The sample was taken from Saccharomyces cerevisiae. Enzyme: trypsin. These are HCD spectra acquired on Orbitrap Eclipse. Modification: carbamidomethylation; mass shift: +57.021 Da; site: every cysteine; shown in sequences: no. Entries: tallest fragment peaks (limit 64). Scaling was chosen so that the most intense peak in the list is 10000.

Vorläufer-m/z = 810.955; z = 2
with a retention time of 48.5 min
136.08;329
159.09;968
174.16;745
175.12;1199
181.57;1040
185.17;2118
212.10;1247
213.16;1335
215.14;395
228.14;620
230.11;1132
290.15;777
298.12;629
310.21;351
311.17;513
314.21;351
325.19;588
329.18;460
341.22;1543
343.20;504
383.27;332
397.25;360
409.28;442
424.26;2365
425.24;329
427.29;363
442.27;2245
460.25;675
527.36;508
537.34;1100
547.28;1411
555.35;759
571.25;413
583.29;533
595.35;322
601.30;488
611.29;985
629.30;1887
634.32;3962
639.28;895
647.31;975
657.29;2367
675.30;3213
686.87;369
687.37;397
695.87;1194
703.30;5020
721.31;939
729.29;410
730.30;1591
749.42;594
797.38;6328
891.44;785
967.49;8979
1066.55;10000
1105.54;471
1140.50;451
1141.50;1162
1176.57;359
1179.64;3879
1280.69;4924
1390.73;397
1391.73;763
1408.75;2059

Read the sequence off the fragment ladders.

The precursor's neutral mass is 1619.895 Da, given m/z 810.955 and charge 2+.

y series from the C-terminal end, starting value H2O + H+ (19.018):
y1 175.12: +156.10 = R
y2 290.15: +115.03 = D
y ion 460.25: +170.10 = maybe A + V, or G + L/I; order not shown
y ion 547.28: +87.03 = S
y ion 634.32: +87.04 = S
y ion 797.38: +163.06 = Y
y ion 967.49: +170.11 = maybe A + V, or G + L/I; order not shown
y ion 1066.55: +99.06 = V
y ion 1179.64: +113.09 = L/I
y ion 1280.69: +101.05 = T
y ion 1408.75: +128.06 = Q
Final y -> MH+: 212.15 = maybe L/I + V; order not shown

b ions, from the N-terminus, starting at a proton (1.007):
b2 213.16: +212.15 = maybe L/I + V; order not shown
b3 341.22: +128.06 = Q
b4 442.27: +101.05 = T
b5 555.35: +113.08 = L/I

Sequence with mass gaps: {212.15}QTLV{170.11}YSS{170.10}DR. Leu and Ile weigh the same, so both are written L.

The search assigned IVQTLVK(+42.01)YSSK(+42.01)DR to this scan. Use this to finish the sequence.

Gap 212.15 -> IV (212.152)
Gap 170.11 -> K(+42.01) (170.106)
Gap 170.10 -> K(+42.01) (170.106)
Calculated mass 1619.888 Da; observed 1619.895 Da.

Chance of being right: 0.90
Assignments: 136.08 = imm. Y, 175.12 = y1, 185.17 = a2, 212.10 = internal QT-H2O, 213.16 = b2, 215.14 = internal TL, 228.14 = internal VQ, 230.11 = internal QT, 290.15 = y2, 311.17 = internal VQT-H2O, 314.21 = internal TLV, 325.19 = internal QTL-H2O, 329.18 = internal VQT, 341.22 = b3, 343.20 = internal QTL, 383.27 = internal LVK(+42.01), 424.26 = b4-H2O, 425.24 = b4-NH3, 442.27 = b4, 460.25 = y3, 527.36 = a5, 537.34 = b5-H2O, 547.28 = y4, 555.35 = b5, 634.32 = y5, 695.87 = y11-H2O++, 797.38 = y6, 967.49 = y7, 1066.55 = y8, 1179.64 = y9, 1280.69 = y10, 1390.73 = y11-H2O, 1391.73 = y11-NH3, 1408.75 = y11